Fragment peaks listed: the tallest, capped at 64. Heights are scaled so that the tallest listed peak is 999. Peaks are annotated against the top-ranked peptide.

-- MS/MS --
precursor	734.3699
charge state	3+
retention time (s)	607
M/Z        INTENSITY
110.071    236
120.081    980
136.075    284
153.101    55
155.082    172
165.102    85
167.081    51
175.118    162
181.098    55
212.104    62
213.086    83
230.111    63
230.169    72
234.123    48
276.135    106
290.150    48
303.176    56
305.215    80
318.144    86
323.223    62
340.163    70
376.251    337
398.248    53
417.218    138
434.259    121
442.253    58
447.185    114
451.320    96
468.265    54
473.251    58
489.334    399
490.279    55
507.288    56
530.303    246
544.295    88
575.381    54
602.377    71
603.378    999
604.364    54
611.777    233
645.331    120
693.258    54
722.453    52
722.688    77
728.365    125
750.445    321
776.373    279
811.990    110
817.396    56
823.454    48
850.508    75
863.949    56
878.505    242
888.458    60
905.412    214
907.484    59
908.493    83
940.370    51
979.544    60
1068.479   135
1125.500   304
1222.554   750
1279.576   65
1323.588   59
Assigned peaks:
175.118 → y(1) +R
303.176 → y(3) +AG
417.218 → y(4) +N
530.303 → y(5) +L
645.331 → y(6) +D
776.373 → y(7) +M
905.412 → y(8) +E
1068.479 → y(9) +Y
1125.500 → y(10) +G
1222.554 → y(11) +P
611.777 → y(11)²⁺
1323.588 → y(12) +T
376.251 → b(1) +(+304.21)-A
489.334 → b(2) +L
603.378 → b(3) +N
750.445 → b(4) +F
878.505 → b(5) +Q
979.544 → b(6) +T
575.381 → a(3)
722.453 → a(4)
850.508 → a(5)
728.365 → parent-H2O³⁺
155.082 → int PG
212.104 → int QT-H2O
230.111 → int QT
276.135 → int FQ
318.144 → int PGY
447.185 → int PGYE
693.258 → int PGYEMD
120.081 → immonium F
136.075 → immonium Y
305.215 → whole tag
Matches:
1) (+304.21)-ALNFQTPGYEMDLNAGR	0.99
Formula: C90[13C]7H150N24[15N]2O30S | Monoisotopic mass: 2200.0907 Da | Bonds covered: 15 of 16 | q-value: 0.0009 | Measured neutral mass: 2200.088 Da

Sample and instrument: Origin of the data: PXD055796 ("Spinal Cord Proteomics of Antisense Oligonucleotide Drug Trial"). Source organism: Homo sapiens. Recorded for this sample: run type: fraction series; material: spinal cord tissue; extract: high-pH reversed-phase peptide fraction; fraction: 86. The sample was digested using trypsin. Instrument: Orbitrap Astral; fragmentation: HCD.